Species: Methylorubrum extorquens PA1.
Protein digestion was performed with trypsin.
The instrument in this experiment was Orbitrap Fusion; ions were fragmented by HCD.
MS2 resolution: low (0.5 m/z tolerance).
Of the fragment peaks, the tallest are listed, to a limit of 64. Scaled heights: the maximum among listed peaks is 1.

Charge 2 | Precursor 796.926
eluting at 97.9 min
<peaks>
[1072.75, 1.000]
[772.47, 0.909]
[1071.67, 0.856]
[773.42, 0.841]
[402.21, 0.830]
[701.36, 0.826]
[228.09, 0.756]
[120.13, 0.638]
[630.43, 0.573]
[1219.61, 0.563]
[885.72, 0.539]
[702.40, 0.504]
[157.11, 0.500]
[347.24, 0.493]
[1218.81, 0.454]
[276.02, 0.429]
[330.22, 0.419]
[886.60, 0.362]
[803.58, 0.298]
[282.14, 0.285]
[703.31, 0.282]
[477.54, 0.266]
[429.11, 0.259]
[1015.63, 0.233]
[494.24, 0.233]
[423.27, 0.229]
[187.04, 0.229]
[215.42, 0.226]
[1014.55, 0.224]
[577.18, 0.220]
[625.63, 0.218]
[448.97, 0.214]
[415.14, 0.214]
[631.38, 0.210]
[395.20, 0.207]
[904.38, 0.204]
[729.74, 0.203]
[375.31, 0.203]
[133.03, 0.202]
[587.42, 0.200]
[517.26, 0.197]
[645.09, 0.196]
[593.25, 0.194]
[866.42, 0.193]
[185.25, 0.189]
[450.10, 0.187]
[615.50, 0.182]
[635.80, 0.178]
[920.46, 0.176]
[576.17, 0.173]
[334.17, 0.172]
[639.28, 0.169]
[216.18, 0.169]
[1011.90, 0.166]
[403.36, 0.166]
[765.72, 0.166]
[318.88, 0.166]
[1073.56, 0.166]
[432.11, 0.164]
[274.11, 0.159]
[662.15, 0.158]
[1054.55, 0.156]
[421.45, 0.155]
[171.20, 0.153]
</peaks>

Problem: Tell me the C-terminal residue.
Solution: R (arginine).

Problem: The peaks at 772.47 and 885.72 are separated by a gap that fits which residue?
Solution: Here the gap is 113.25, a match for leucine or isoleucine (L/I) with its residue mass of 113.08.

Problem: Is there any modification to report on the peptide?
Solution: Nope.

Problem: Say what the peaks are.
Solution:
- y4, 402.21
- y5 +D, 517.26
- y6 +L, 630.43
- y7 +A, 701.36
- y8 +A, 772.47
- y9 +L, 885.72
- y10 +E, 1014.55
- y11 +G, 1071.67
- y12 +F, 1218.81
- b2 +VG, 157.11
- b3 +A, 228.09
- b4 +F, 375.31
- y11-NH3, 1054.55
- b8-H2O, 803.58
- a4, 347.24
- a5, 494.24
- immonium F, 120.13
- y4 13C, 403.36
- y6 13C, 631.38
- y9 13C, 886.60

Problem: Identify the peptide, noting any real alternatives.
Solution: VGAFFGELAALDGIGR, 99%

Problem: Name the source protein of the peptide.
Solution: Crp/Fnr family transcriptional regulator (BK022_19890, A0A1S1P0Y5), residues 74 to 89.

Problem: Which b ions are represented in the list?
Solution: b2, b3 and b4.

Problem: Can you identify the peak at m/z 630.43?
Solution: Peak m/z 630.43 -> y6: the last 6 residues (LDGIGR), charge 1+.

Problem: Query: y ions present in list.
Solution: y4, y5, y6, y7, y8, y9, y10, y11 and y12.